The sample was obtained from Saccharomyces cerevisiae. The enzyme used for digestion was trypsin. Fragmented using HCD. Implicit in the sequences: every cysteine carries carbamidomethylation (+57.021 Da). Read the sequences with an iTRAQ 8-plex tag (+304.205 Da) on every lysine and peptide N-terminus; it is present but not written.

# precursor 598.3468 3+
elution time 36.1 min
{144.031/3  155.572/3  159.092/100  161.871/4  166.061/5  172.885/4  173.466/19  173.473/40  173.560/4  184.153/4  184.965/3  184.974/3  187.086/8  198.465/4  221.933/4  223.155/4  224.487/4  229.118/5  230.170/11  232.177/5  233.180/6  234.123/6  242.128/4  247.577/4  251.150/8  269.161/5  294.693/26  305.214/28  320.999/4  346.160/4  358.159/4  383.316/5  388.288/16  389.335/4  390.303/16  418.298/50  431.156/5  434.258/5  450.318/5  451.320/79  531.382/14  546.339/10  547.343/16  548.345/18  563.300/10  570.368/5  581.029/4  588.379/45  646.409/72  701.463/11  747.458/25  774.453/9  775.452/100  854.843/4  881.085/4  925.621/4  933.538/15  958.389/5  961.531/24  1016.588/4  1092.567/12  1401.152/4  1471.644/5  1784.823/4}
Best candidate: ILDEWMLHK
How sure: 0.99
Could also be: none close
Modified residues: only the fixed ones; Chemical formula: C69[13C]14H133N19[15N]2O20S; Mass error: +1.1 ppm; Matched intensity: 69%; Backbone bonds with an ion: 8 of 8; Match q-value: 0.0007; Observed mass: 1792.019 Da; Order taken from the database: none
Matched peaks:
159.092  imm. W
223.155  LH-CO internal
229.118  LD internal
251.150  LH internal
294.693  y2 2+
305.214  whole tag
358.159  LDE internal
390.303  a1
418.298  b1
431.156  DEW internal
451.320  y1
531.382  b2
570.368  y2-H2O
588.379  y2
646.409  b3
701.463  y3
747.458  a4
775.452  b4
933.538  a5
961.531  b5
1092.567  b6